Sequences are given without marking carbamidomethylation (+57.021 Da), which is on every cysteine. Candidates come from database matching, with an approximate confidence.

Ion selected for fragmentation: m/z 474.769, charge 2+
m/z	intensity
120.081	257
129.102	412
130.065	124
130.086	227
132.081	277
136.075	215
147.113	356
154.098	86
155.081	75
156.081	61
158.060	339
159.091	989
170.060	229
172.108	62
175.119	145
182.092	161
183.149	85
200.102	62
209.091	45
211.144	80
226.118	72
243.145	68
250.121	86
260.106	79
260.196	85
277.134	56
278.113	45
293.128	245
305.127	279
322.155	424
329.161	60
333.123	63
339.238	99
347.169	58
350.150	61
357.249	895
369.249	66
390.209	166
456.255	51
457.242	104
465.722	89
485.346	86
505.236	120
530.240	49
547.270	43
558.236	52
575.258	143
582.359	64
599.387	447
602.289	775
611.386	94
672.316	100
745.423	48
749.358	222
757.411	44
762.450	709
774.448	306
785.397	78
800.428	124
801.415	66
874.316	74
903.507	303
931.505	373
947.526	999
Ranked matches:
1. WYNKPLK, 99%
Modified residues: none
Formula: C47H69N11O10
Monoisotopic mass: 947.5229 Da
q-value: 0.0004
Residues the ladder does not order: none
Peak labels: 159.091 = W immonium; 357.249 = y3; 762.450 = y6; 599.387 = y5; 322.155 = a2; 129.102 = y1-H2O; 147.113 = y1; 130.086 = y1-NH3; 136.075 = Y immonium; 575.258 = b4-NH3; 672.316 = b5-NH3; 339.238 = y3-H2O; 485.346 = y4; 260.196 = y2; 785.397 = b6-NH3; 582.359 = y5-NH3; 350.150 = b2; 745.423 = y6-NH3

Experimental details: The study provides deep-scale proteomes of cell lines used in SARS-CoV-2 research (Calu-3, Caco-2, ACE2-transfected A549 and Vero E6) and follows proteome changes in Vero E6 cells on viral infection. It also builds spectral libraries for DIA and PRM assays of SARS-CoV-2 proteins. Digestion protease: trypsin. Instrument = Orbitrap Fusion Lumos.